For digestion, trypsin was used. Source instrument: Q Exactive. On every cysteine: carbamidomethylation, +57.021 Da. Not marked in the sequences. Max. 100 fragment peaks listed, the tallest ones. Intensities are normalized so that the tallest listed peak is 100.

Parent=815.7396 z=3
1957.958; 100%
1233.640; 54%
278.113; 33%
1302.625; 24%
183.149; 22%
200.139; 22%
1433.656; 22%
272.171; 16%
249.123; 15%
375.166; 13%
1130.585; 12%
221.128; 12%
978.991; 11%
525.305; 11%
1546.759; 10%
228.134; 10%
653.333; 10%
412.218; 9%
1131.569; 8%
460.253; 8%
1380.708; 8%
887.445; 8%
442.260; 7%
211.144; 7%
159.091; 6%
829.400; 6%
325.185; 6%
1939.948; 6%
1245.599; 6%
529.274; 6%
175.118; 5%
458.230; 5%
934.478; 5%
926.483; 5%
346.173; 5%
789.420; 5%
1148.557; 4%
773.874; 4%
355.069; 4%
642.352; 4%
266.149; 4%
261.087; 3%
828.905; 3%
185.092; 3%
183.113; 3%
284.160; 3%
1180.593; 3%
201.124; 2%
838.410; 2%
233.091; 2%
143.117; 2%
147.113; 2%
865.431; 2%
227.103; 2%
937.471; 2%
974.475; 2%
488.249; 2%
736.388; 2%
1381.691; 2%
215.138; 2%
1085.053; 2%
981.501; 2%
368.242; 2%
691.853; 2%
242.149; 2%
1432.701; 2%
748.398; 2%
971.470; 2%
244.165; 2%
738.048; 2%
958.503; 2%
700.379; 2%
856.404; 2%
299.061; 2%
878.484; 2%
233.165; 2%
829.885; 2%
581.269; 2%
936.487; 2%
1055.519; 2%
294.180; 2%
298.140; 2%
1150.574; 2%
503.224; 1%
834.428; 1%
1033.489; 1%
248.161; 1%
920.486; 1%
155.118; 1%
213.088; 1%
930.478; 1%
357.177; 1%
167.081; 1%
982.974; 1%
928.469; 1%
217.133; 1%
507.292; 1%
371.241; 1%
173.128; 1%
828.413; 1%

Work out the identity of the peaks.
175.118  y1
272.171  y2
458.230  y4
529.274  y5
642.352  y6
789.420  y7
926.483  y8
1130.585  y10
1245.599  y11
1302.625  y12
1433.656  y13
1546.759  y14
773.874  y14 2+
887.445  y16 2+
1957.958  y18
278.113  b2
375.166  b3
488.249  b4
828.905  b15 2+
829.400  y15-NH3 2+
1939.948  y18-H2O
261.087  b2-NH3
460.253  a4
167.081  internal PS-H2O
183.149  internal PI-CO
185.092  internal PS
200.139  internal VQ-CO
211.144  internal PI
227.103  internal EP
228.134  internal VQ
242.149  internal QL
266.149  internal PSV-H2O
284.160  internal PSV
325.185  internal NPI
412.218  internal PSVQ
525.305  internal PSVQL

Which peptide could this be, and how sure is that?
YNPIPSVQLMGN(deam)GFHFLAGEPR
Match confidence: 98%